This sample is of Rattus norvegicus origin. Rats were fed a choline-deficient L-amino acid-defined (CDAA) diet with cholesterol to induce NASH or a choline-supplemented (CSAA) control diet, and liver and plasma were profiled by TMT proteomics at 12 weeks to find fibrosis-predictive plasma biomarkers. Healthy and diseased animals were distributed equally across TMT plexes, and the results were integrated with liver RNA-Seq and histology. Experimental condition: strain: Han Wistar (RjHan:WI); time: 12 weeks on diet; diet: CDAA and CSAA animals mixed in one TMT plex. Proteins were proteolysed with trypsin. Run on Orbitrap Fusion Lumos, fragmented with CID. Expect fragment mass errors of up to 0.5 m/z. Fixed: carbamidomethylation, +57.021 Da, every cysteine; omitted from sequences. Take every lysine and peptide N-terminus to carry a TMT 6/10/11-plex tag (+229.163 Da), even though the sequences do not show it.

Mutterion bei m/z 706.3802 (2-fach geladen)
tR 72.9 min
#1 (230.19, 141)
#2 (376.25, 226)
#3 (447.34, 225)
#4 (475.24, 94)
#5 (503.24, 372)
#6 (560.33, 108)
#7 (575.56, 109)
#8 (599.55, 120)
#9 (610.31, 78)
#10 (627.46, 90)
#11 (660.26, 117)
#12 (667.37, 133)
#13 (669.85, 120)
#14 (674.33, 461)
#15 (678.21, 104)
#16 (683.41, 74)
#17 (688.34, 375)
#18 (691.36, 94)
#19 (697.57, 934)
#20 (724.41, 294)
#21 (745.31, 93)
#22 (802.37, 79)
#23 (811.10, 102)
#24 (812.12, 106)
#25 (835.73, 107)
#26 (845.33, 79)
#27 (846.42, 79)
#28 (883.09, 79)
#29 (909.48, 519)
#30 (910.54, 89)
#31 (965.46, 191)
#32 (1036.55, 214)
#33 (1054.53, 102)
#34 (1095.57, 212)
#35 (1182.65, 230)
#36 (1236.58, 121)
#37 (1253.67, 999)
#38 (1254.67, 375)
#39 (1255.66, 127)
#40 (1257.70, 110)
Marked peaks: 376.25 -> y1, 447.34 -> y2, 475.24 -> a3, 503.24 -> b3, 560.33 -> b4, 610.31 -> y3, 667.37 -> y4, 688.34 -> b5, 697.57 -> p-H2O^2, 724.41 -> y5, 745.31 -> b6, 802.37 -> b7, 909.48 -> y7, 910.54 -> y7 isotope, 965.46 -> b8, 1036.55 -> b9, 1095.57 -> y9
Top candidate: SGEGQGGYAK (very high)
Monoisotopic mass: 1410.7509 Da | Mass error: -3.6 ppm | Explained intensity: 51% | Cleavages seen: 8 of 9 | Protein's organism: Rattus norvegicus | Termini: one end was not made by the enzyme